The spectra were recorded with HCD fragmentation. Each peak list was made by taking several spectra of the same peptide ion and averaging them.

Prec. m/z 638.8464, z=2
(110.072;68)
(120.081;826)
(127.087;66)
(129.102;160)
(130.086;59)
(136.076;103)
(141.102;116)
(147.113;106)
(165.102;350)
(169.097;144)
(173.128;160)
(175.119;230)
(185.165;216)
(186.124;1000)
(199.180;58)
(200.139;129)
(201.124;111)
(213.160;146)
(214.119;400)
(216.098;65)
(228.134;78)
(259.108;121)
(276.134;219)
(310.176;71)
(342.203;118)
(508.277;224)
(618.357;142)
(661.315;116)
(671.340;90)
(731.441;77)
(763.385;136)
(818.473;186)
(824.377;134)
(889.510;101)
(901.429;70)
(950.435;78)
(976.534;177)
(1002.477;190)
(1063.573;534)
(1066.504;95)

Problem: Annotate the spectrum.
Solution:
175.12,y1 +R
618.36,y5
731.44,y6 +L
818.47,y7 +S
889.51,y8 +A
976.53,y9 +S
1063.57,y10 +S
214.12,b2 +NV
186.12,a2

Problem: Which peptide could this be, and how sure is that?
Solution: NVSSASLTTLQR
ID confidence: very strong

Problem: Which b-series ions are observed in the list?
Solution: b2.

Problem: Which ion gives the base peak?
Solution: m/z 186.124 is labelled a2, which refers to the first 2 residues (NV), charge 1+, minus CO.

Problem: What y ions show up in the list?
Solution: y1, y5, y6, y7, y8, y9 and y10.